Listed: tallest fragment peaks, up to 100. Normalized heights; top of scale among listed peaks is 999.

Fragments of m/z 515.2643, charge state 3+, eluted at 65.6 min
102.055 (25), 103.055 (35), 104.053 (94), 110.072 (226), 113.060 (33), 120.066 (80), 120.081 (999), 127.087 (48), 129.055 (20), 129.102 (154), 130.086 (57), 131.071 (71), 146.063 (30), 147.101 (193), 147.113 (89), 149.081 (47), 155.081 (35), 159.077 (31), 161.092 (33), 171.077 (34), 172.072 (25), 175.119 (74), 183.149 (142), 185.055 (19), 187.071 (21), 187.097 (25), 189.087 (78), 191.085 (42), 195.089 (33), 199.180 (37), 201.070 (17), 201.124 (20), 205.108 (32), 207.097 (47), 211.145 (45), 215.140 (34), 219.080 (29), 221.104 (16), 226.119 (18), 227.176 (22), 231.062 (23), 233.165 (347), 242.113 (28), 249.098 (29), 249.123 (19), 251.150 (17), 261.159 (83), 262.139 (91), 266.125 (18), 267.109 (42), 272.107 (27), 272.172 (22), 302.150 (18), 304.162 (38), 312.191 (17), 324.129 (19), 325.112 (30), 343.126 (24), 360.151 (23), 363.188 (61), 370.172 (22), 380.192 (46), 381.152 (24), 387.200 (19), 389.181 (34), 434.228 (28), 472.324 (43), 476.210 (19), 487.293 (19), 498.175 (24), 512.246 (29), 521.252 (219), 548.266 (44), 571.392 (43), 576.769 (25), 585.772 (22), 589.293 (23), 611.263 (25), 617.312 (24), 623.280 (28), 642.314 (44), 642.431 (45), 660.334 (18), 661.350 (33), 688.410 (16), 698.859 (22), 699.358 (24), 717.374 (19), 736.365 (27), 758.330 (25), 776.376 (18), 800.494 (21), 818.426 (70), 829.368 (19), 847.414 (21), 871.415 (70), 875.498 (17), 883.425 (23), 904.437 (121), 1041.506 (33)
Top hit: FLLEHGADINATDK [99%]
PTMs: none
Error: +2.1 ppm
Share of listed intensity explained: 57%
Bond coverage: 13 of 13
Protein: Flagellar associated protein (CHLRE_14g614850v5, A0A2K3CXH6)
Organism: Chlamydomonas reinhardtii
Interpreted peaks: 102.055 imm(E), 110.072 imm(H), 120.081 imm(F), 129.102 y(1)-H2O, 130.086 y(1)-NH3, 147.113 y(1), 159.077 internal AD-CO, 187.071 internal AD, 195.089 internal HG, 199.180 internal LL-CO, 227.176 internal LL, 233.165 a(2), 249.098 internal EH-H2O, 261.159 b(2), 262.139 y(2), 266.125 y(5)-NH3++, 267.109 internal EH, 324.129 internal EHG, 363.188 y(3), 380.192 internal LEH, 381.152 internal HGAD, 434.228 y(4), 512.246 y(10)-H2O++, 521.252 y(10)++, 548.266 y(5), 576.769 y(11)-H2O++, 585.772 y(11)++, 642.314 y(12)++, 661.350 y(6), 698.859 y(13)++, 699.358 y(13)++ M+1, 776.376 y(7), 847.414 y(8), 883.425 b(8), 904.437 y(9), 1041.506 y(10)

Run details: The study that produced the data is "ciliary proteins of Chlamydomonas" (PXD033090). Source organism: Chlamydomonas reinhardtii. Proteins were proteolysed with trypsin. Spectra were recorded on Q Exactive HF using HCD fragmentation.